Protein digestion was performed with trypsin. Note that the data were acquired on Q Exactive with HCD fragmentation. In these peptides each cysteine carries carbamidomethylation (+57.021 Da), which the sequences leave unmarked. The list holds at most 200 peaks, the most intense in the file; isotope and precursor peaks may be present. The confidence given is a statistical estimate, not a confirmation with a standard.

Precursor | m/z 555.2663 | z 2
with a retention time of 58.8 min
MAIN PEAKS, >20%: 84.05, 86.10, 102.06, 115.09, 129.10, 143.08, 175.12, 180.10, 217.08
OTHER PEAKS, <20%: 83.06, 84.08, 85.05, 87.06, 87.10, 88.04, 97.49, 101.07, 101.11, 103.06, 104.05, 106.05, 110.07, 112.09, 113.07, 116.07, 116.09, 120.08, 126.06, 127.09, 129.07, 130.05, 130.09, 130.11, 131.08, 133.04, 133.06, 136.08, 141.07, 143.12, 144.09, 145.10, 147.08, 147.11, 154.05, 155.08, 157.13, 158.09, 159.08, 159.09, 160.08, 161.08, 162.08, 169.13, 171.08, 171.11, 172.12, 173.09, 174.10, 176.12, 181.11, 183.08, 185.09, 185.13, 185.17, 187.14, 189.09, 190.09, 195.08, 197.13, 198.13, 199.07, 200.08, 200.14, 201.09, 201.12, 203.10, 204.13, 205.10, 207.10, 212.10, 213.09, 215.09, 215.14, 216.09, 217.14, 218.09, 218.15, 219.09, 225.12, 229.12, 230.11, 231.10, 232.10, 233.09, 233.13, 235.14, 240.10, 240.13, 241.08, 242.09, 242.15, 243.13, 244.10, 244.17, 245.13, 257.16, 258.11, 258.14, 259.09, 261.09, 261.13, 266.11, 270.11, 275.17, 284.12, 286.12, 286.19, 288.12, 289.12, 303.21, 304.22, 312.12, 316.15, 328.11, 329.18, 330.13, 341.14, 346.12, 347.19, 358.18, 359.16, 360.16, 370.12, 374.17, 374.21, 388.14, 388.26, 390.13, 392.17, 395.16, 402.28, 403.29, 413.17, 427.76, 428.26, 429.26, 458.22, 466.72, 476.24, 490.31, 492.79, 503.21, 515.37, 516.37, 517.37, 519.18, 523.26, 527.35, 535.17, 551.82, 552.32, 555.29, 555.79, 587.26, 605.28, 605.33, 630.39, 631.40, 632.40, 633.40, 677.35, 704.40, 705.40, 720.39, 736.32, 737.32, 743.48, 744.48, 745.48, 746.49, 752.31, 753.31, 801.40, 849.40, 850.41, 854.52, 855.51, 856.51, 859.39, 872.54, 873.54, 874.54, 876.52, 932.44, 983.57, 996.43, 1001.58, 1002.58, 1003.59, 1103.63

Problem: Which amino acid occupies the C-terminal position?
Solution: Lysine (K)

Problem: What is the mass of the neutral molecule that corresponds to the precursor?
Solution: In daltons, 1108.518, from (m/z − 1.00728) × 2.

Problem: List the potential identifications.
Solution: IM[Oxidation]LMEEEAK (confident, 99%)

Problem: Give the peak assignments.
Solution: 84.05 imm E-H2O, 84.08 imm K-NH3, 85.05 imm E-H2O iso1, 86.10 imm L/I, 87.10 imm L/I iso1, 101.11 imm K, 102.06 imm E, 103.06 imm E iso1, 104.05 imm M, 129.10 y1-H2O, 130.09 y1-NH3, 130.11 y1-H2O iso1, 147.11 y1, 197.13 b2-CH4SO, 198.13 b2-CH4SO iso1, 200.14 y2-H2O, 201.12 y2-NH3, 218.15 y2, 233.13 a2, 261.13 b2, 312.12 int(EEA-H2O), 329.18 y3-H2O, 330.13 int(EEA), 347.19 y3, 370.12 int(EEE-H2O), 374.17 int(LME), 374.21 b3, 388.14 int(EEE), 390.13 int(MEE), 392.17 int(M[Oxidation]LM), 458.22 y4-H2O, 476.24 y4, 503.21 int(LMEE), 519.18 int(MEEE), 523.26 p-CH4SO^2, 587.26 y5-H2O, 605.28 y5, 736.32 y6, 737.32 y6 iso1, 849.40 y7, 850.41 y7 iso1, 932.44 y8-CH4SO, 996.43 y8

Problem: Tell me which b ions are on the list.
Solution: b2 and b3.

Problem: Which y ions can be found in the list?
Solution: y1, y2, y3, y4, y5, y6, y7 and y8.

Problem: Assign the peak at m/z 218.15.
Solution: Peak at m/z 218.15, assigned y2: the last 2 residues (AK), charge 1+.